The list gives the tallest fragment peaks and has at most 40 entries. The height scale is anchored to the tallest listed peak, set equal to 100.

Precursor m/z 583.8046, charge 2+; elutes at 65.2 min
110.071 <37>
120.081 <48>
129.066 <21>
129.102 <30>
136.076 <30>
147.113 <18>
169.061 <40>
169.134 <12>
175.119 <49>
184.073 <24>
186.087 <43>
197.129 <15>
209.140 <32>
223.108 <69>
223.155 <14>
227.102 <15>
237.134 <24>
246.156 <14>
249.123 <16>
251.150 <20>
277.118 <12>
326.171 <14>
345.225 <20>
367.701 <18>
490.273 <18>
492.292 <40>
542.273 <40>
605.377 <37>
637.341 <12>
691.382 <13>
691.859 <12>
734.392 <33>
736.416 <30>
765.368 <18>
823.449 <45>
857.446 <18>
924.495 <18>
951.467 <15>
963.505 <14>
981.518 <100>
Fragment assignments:
| m/z | ion |
|---|---|
| 175.119 | y1 |
| 246.156 | y2 |
| 345.225 | y3 |
| 492.292 | y4 |
| 605.377 | y5 |
| 736.416 | y6 |
| 823.449 | y7 |
| 924.495 | y8 |
| 981.518 | y9 |
| 186.087 | b2 |
| 963.505 | y9-H2O |
| 169.061 | b2-NH3 |
| 120.081 | imm. F |
Peptide: GQGTSMLFVAR
ID confidence: near certain, 99%
Chemical formula: C50H83N15O15S | Precursor error: +2.8 ppm | Share of listed intensity explained: 45% | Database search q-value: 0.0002 | Organism: Phaffia rhodozyma | Measured neutral mass: 1165.595 Da

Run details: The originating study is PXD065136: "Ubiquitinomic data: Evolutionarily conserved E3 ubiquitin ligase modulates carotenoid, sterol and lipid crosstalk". Organism(s): Phaffia rhodozyma. Protein cleavage by trypsin. Instrument: Q Exactive HF-X; fragmentation: HCD.